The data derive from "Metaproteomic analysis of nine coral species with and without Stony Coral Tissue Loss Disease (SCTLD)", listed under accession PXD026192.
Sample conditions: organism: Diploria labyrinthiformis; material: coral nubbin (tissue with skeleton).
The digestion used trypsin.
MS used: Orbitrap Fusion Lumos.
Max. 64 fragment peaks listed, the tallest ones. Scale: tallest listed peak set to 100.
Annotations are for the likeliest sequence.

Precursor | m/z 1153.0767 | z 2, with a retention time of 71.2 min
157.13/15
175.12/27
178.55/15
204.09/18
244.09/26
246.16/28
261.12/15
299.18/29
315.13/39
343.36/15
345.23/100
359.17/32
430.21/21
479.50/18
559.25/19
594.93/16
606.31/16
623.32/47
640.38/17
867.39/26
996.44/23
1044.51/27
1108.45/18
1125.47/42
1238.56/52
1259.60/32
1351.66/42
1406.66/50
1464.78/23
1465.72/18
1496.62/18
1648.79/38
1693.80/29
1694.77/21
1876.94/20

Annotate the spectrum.
| m/z | ion |
|---|---|
| 157.13 | a2 |
| 175.12 | y1 |
| 244.09 | internal-NE |
| 299.18 | b3 |
| 315.13 | internal-NEA |
| 345.23 | y3 |
| 623.32 | y5 |
| 867.39 | y7 |
| 996.44 | y8 |
| 1108.45 | y9-NH3 |
| 1125.47 | y9 |
| 1238.56 | y10 |
| 1351.66 | y11 |
| 1693.80 | y14 |

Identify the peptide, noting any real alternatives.
AINEALNDLLIEEEDYN(deam)GLR (firm, 98%)

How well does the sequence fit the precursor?
The m/z calculates to 1153.0633, so the error is +11.6 ppm.

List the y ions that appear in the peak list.
y1, y3, y5, y7, y8, y9, y10, y11 and y14.

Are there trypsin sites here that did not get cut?
It has none.